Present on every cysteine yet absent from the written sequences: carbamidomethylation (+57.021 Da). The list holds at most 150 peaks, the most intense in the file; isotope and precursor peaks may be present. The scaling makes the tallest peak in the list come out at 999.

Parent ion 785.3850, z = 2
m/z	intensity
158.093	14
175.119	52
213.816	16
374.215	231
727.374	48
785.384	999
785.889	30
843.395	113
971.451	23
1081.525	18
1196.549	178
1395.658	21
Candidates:
* IAEREQPQEDAAGR, very likely, 90%
PTMs: none; Formula: C63H104N22O25; Monoisotopic mass: 1568.7543 Da; Error: +0.7 ppm; Intensity explained: 99%; Bonds covered: 5 of 13; From protein: Ribonuclease E (F6W70_09845, A0AAD3X5V5); Location: 199-212; Measured neutral mass: 1568.755 Da; Order taken from the database: I1-E5, P7-E9, A11-G13
Peak labels:
m/z 785.384: precursor++
m/z 374.215: y4
m/z 1196.549: b10
m/z 843.395: y8
m/z 175.119: y1
m/z 727.374: b6
m/z 785.889: precursor++ iso1
m/z 971.451: y9
m/z 1395.658: b13
m/z 1081.525: b9
m/z 158.093: y1-NH3

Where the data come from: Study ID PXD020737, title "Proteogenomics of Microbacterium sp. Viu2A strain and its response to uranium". Species: Microbacterium sp. Shotgun proteomics of the bacterium Microbacterium sp. Viu2A exposed to 10 µM uranyl nitrate versus an unexposed control. Cells were sampled 30 min, 4 h and 24 h after exposure, and proteins were identified against a database derived from the strain's complete genome. The sample: strain: Viu2A. The protease here was trypsin. The mass spectrometer was Q Exactive HF.